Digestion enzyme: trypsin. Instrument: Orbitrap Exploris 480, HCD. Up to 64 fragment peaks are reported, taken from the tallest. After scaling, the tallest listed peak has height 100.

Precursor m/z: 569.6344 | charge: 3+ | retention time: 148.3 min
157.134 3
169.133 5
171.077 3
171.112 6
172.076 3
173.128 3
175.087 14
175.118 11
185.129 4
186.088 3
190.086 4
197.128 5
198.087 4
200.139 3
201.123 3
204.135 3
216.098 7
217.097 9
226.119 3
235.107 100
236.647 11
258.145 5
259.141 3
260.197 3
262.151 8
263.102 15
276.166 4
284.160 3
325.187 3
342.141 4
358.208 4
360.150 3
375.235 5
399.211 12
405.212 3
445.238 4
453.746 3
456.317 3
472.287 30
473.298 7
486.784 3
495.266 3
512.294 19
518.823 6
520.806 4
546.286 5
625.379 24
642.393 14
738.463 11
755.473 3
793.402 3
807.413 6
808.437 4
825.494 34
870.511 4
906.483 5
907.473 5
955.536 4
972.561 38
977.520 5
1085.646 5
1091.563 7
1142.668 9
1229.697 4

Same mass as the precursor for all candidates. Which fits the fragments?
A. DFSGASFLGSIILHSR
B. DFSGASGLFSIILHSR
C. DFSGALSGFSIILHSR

Answer: B, DFSGASGLFSIILHSR. Matching the b and y ions to the spectrum gives 10 for A, 13 for B and 11 for C.

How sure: 99%
Ions assigned: y1 at 175.118; y2 at 262.151; y3 at 399.211; y4 at 512.294; y5 at 625.379; y6 at 738.463; y7 at 825.494; y8 at 972.561; y8++ at 486.784; y9 at 1085.646; y10 at 1142.668; y11 at 1229.697; b2 at 263.102; y4-NH3 at 495.266; y8-NH3 at 955.536; a2 at 235.107; int. GL at 171.112; int. SI-CO at 173.128; int. SGA-H2O at 198.087; int. SI at 201.123; int. SGA at 216.098; int. SGL at 258.145; int. SGLF at 405.212